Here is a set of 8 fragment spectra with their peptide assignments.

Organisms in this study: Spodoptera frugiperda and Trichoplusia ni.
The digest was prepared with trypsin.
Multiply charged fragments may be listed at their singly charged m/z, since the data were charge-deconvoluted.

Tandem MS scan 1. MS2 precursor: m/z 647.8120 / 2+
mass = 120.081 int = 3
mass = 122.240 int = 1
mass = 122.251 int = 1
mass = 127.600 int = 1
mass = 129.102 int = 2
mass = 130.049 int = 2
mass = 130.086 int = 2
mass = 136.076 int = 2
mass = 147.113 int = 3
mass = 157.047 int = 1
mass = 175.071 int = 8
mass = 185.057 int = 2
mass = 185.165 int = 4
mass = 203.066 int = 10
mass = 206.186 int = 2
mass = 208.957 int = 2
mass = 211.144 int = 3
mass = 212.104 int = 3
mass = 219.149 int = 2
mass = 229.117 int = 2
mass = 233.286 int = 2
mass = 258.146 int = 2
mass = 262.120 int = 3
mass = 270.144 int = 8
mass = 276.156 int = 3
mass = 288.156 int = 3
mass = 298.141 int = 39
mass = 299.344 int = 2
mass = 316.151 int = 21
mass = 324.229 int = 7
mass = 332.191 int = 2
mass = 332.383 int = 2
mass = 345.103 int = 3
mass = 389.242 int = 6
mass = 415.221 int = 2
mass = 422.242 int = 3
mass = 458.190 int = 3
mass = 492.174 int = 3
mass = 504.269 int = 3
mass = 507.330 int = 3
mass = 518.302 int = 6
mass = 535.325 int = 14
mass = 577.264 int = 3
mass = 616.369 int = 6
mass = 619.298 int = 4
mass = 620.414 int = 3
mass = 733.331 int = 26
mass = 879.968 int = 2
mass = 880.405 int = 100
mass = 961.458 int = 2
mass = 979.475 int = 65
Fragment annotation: 120.081 is immonium F, 129.102 is y1-H2O, 130.086 is y1-NH3, 147.113 is y1, 175.071 is a2, 185.057 is b2-H2O, 203.066 is b2, 229.117 is internal DL, 258.146 is y2-H2O, 262.120 is internal FN, 276.156 is y2, 288.156 is a3, 298.141 is b3-H2O, 316.151 is b3, 345.103 is internal NDD, 389.242 is y3, 415.221 is b4, 458.190 is internal NDDL, 492.174 is internal FNDD, 504.269 is y4, 619.298 is y5, 733.331 is y6, 880.405 is y7, 961.458 is y8-H2O, 979.475 is y8
Best hit: DSIVFNDDLEK, probability 0.99
Order not fixed by the main ion series: D1-S2

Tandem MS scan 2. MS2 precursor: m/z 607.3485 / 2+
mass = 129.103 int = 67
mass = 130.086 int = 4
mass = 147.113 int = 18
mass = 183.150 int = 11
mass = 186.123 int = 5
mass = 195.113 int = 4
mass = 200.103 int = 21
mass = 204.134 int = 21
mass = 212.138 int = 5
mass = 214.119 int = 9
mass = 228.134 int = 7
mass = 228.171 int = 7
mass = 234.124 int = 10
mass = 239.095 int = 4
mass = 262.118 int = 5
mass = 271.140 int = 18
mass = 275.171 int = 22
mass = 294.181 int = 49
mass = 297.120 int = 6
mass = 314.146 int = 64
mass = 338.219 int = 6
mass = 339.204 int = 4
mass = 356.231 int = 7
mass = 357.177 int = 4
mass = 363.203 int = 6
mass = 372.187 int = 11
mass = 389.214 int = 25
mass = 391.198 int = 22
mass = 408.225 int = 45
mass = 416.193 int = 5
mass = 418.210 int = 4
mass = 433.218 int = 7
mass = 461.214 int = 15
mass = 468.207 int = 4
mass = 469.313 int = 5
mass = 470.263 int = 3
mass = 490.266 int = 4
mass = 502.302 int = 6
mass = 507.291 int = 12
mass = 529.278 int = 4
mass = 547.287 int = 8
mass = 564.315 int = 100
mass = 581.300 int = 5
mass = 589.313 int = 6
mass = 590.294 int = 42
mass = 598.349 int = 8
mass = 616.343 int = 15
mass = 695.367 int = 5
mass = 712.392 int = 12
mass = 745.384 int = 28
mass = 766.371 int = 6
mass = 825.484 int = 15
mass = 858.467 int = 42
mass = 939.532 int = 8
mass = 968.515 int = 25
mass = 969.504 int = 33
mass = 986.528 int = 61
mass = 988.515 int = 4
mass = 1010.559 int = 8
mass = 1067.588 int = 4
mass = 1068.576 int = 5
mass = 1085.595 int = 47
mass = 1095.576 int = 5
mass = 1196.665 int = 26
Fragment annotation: 129.103 is y1-H2O, 130.086 is y1-NH3, 147.113 is y1, 186.123 is y2-H2O, 204.134 is y2, 228.134 is internal VQ, 228.171 is b2, 275.171 is y3, 338.219 is b3-H2O, 339.204 is b3-NH3, 356.231 is b3, 357.177 is internal LEN, 372.187 is y4-NH3, 389.214 is y4, 469.313 is b4, 470.263 is b8^2, 502.302 is y5, 598.349 is b5, 616.343 is y6, 695.367 is b6-NH3, 712.392 is b6, 745.384 is y7, 825.484 is b7, 858.467 is y8, 939.532 is b8, 968.515 is y9-H2O, 969.504 is y9-NH3, 986.528 is y9, 1010.559 is b9, 1067.588 is b10, 1068.576 is y10-NH3, 1085.595 is y10
Best hit: KVQLENINAGK, probability 0.99
Order not fixed by the main ion series: none

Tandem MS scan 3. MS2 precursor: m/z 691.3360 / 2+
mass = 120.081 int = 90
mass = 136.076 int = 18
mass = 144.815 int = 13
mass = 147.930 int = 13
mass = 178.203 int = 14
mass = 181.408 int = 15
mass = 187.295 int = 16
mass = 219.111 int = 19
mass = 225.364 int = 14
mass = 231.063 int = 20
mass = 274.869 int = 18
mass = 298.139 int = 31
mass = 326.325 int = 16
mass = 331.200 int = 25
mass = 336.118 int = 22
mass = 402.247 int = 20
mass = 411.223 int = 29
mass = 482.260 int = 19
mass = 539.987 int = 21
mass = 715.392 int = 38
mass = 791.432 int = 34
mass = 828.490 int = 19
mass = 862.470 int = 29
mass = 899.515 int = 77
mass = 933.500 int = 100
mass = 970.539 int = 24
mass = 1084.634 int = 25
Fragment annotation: 120.081 is immonium F, 231.063 is b2, 331.200 is y3, 791.432 is y7, 862.470 is y8, 933.500 is y9
Best hit: DDFAAAFELASPK, probability 0.90
Order not fixed by the main ion series: F3-A4, F7-A10, S11-K13

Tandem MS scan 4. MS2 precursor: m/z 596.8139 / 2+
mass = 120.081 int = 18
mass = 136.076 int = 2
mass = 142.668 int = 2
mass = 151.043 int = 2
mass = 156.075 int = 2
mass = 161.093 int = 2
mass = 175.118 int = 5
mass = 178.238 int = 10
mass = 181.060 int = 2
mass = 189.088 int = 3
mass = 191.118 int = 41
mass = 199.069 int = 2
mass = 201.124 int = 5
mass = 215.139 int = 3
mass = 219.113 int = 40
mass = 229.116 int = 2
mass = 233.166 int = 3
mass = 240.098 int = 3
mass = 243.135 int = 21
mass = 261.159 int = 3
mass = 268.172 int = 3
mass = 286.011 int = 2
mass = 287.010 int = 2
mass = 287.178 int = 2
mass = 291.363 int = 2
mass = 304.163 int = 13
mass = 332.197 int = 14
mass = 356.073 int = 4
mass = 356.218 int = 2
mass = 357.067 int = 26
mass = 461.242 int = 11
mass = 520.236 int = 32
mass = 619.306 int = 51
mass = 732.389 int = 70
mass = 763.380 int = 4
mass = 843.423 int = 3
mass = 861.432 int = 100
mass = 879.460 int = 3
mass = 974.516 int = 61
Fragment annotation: 120.081 is immonium F, 175.118 is y1, 191.118 is a2, 215.139 is internal IE-CO, 219.113 is b2, 233.166 is internal FI-CO, 243.135 is internal IE, 261.159 is internal FI, 304.163 is y2, 332.197 is b3, 356.218 is internal IEL, 461.242 is b4, 520.236 is y4, 619.306 is y5, 732.389 is y6, 843.423 is y7-H2O, 861.432 is y7, 974.516 is y8
Best hit: AFIELVSEER, probability 0.99
Order not fixed by the main ion series: A1-F2, S7-E8

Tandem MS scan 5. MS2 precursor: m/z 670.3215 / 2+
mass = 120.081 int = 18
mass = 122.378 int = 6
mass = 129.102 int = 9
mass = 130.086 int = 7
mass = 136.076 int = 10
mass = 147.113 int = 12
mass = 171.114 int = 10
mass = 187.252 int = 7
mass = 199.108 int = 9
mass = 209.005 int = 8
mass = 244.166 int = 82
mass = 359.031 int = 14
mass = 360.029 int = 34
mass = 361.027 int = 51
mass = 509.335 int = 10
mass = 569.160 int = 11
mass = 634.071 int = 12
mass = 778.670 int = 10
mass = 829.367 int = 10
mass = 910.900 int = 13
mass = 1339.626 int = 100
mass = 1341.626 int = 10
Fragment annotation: 120.081 is immonium F, 129.102 is y1-H2O, 130.086 is y1-NH3, 147.113 is y1, 171.114 is a2, 199.108 is b2, 244.166 is y2
Best hit: TPNNM(+15.99)FDFLPK, probability 0.90
Order not fixed by the main ion series: T1-P2, N3-L9

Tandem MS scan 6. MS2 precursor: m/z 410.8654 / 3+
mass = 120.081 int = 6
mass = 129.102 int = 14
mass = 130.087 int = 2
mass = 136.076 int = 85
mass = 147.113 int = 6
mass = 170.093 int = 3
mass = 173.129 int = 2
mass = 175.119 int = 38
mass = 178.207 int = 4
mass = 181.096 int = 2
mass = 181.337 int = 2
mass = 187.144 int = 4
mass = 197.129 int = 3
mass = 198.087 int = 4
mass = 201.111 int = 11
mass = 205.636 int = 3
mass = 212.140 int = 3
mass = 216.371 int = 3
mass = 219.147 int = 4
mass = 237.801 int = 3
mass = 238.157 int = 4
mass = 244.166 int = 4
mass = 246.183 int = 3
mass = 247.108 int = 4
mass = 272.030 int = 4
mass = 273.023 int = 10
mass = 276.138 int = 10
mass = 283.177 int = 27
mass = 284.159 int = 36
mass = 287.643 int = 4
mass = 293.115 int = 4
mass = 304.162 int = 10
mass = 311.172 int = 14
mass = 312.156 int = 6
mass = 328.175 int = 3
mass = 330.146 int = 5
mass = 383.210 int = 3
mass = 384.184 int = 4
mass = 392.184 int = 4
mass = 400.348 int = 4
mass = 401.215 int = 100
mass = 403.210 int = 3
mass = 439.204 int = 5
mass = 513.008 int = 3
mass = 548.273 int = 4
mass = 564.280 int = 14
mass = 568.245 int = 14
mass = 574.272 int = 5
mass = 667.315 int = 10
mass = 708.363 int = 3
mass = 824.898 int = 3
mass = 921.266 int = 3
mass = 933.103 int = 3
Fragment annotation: 136.076 is immonium Y, 175.119 is y1, 201.111 is y3^2, 212.140 is b2-CH4SO, 276.138 is b2, 293.115 is internal YE, 304.162 is y2, 392.184 is internal YEV, 401.215 is y3, 439.204 is b3, 564.280 is y4, 568.245 is b4, 667.315 is b5
Best hit: M(+15.99)KYEVYPER, probability 0.99
Order not fixed by the main ion series: M1-K2

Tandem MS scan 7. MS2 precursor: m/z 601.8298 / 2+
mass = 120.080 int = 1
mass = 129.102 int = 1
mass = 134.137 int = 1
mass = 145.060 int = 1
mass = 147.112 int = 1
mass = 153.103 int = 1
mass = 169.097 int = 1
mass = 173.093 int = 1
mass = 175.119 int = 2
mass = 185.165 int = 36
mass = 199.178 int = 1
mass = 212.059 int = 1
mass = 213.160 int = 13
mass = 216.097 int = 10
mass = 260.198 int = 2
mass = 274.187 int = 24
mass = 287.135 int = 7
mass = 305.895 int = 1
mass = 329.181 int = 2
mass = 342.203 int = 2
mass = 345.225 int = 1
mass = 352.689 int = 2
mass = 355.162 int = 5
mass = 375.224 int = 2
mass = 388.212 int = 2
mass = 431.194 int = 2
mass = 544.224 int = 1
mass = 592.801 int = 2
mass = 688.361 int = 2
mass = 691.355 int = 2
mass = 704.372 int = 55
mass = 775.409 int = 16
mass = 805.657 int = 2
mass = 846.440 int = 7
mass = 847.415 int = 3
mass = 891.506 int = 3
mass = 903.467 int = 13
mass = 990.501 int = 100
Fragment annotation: 120.080 is immonium F, 145.060 is internal SG, 169.097 is internal AP, 175.119 is y1, 185.165 is a2, 213.160 is b2, 216.097 is internal SGA, 274.187 is y2, 287.135 is internal SGAA, 352.689 is y6^2, 388.212 is y7^2, 431.194 is internal PAFD, 704.372 is y6, 775.409 is y7, 846.440 is y8, 903.467 is y9, 990.501 is y10
Best hit: LVSGAAPAFDVR, probability 0.99
Order not fixed by the main ion series: L1-V2, P7-D10

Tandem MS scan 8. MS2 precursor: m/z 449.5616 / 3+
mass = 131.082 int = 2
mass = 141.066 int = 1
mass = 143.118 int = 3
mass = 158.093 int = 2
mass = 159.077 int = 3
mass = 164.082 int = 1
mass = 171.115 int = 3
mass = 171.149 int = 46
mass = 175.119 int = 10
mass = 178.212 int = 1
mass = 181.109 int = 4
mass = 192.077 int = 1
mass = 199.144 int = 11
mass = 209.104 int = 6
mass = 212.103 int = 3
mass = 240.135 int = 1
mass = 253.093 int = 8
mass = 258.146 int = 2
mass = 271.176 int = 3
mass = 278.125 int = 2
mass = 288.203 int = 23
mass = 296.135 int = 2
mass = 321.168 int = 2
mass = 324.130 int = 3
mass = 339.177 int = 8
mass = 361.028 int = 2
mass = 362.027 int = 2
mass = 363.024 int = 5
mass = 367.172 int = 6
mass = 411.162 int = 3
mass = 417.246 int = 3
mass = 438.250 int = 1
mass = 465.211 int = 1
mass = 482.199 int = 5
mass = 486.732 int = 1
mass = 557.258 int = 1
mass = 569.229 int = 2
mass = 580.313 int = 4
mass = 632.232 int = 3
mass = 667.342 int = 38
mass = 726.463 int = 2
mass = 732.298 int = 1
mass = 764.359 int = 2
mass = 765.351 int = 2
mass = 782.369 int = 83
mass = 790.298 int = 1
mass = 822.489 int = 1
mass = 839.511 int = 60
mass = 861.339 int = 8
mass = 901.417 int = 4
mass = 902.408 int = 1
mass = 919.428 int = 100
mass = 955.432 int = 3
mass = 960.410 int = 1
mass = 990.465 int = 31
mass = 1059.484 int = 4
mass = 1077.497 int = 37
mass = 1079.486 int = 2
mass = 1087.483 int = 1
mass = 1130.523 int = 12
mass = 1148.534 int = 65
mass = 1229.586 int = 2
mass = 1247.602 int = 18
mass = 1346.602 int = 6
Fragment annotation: 131.082 is internal AS-CO, 141.066 is internal AS-H2O, 143.118 is internal VA-CO, 158.093 is y1-NH3, 159.077 is internal AS, 171.115 is internal VA, 171.149 is a2, 175.119 is y1, 181.109 is internal AH-CO, 199.144 is b2, 209.104 is internal AH, 240.135 is internal VAS-H2O, 253.093 is internal HD, 258.146 is internal VAS, 271.176 is y2-NH3, 278.125 is internal SAH-H2O, 288.203 is y2, 296.135 is internal SAH, 324.130 is internal AHD, 367.172 is internal ASAH, 411.162 is internal SAHD, 417.246 is y3, 486.732 is y8-H2O^2, 580.313 is y4, 667.342 is y5, 764.359 is y6-H2O, 782.369 is y6, 901.417 is y7-H2O, 902.408 is y7-NH3, 919.428 is y7, 990.465 is y8, 1059.484 is b10, 1077.497 is y9, 1130.523 is y10-H2O, 1148.534 is y10, 1229.586 is y11-H2O, 1247.602 is y11
Best hit: VVASAHDSYELR, probability 0.99
Order not fixed by the main ion series: none